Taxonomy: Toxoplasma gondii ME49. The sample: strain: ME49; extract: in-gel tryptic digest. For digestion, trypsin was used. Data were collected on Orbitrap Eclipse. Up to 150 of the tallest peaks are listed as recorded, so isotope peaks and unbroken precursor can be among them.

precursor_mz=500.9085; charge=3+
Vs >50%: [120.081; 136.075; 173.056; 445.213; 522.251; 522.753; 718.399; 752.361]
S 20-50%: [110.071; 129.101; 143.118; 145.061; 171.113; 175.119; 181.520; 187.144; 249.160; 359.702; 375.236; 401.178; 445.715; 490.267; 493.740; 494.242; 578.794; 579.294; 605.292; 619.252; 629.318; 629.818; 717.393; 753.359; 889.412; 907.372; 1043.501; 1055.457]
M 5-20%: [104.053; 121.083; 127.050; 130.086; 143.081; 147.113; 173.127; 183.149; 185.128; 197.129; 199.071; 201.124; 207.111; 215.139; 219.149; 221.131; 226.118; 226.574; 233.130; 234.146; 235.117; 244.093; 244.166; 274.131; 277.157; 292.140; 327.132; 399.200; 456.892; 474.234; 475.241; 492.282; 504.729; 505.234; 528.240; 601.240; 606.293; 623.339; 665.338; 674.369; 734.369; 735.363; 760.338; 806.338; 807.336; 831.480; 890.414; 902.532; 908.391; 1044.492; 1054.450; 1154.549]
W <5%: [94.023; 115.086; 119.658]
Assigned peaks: 175.119: y1 +R, 375.236: y3 +SL, 490.267: y4 +D, 605.292: y5 +D, 752.361: y6 +F, 889.412: y7 +H, 445.213: y7++, 493.740: y8++ +P, 1043.501: y9 +G, 522.251: y9++, 578.794: y10++ +L, 629.318: y11++ +T, 173.056: b2 +DG, 244.093: b3 +A, 327.132: b4-H2O, 145.061: a2, 292.140: internal GPH, 110.071: Imm-H, 120.081: Imm-F, 121.083: Imm-F iso1, 445.715: y7++ iso1, 494.242: y8++ iso1, 522.753: y9++ iso1, 579.294: y10++ iso1, 606.293: y5 iso1, 753.359: y6 iso1, 890.414: y7 iso1
Best hit: DGATLGPHFDDSLR (99%)
Mods: none; Calculated monoisotopic mass: 1499.7005 Da; Bond coverage: 11 of 13; From protein: Uncharacterized protein (TGME49_225020, S8G5Q1); Position in protein: 333-346; Protein's organism: Toxoplasma gondii